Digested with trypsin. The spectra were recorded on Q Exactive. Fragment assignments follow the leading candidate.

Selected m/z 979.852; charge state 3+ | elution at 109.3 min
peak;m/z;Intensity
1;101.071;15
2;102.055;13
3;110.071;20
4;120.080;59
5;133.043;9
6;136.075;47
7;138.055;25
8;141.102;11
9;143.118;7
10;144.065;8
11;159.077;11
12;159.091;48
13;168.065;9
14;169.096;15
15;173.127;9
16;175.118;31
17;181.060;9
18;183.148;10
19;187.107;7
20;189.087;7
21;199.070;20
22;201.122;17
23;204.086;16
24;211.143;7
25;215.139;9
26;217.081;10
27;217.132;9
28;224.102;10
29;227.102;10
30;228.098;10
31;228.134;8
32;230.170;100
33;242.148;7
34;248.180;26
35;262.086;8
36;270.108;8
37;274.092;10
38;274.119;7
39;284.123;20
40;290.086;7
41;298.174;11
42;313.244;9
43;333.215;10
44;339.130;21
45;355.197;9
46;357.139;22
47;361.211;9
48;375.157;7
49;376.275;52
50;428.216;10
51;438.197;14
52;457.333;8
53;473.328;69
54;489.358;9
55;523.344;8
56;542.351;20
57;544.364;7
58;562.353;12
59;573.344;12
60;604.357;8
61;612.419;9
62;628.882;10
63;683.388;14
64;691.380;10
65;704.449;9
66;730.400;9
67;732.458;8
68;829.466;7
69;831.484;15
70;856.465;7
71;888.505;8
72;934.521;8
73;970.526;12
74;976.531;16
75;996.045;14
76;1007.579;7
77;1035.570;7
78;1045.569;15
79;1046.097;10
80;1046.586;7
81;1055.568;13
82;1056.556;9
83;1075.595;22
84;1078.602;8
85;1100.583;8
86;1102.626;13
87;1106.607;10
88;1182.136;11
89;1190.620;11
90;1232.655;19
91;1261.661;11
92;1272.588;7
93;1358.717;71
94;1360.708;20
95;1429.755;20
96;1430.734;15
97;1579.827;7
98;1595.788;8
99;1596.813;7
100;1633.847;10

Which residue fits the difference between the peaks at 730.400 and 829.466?
With a residue mass of 99.068, valine (V) matches the gap of 99.066.

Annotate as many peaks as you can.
{"imm. Q": 101.071, "a1": 102.055, "imm. F": 120.080, "imm. C(cam)": 133.043, "imm. W": 159.091, "y1": 175.118, "a2": 189.087, "b2-18": 199.070, "b2": 217.081, "intact tag": 230.170, "b3-18": 270.108, "int(PAD)": 284.123, "b4-18": 357.139, "b4": 375.157, "int(K[TMT6plex]GF)": 562.353, "y5": 730.400, "y6": 829.466, "y7": 976.531, "y15^2+": 996.045, "y8": 1075.595, "y18^2+": 1182.136, "y9": 1190.620, "y19^2+": 1232.655, "y10": 1261.661, "y11": 1358.717, "y12": 1429.755, "b13": 1579.827, "y14": 1633.847}

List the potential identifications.
ESASVTC[Carbamidomethyl]LVK[TMT6plex]GFAPADVFVQWLQR, 99%

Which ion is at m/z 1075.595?
Ion y8 is the peak at m/z 1075.595: the last 8 residues (VFVQWLQR), charge 1+.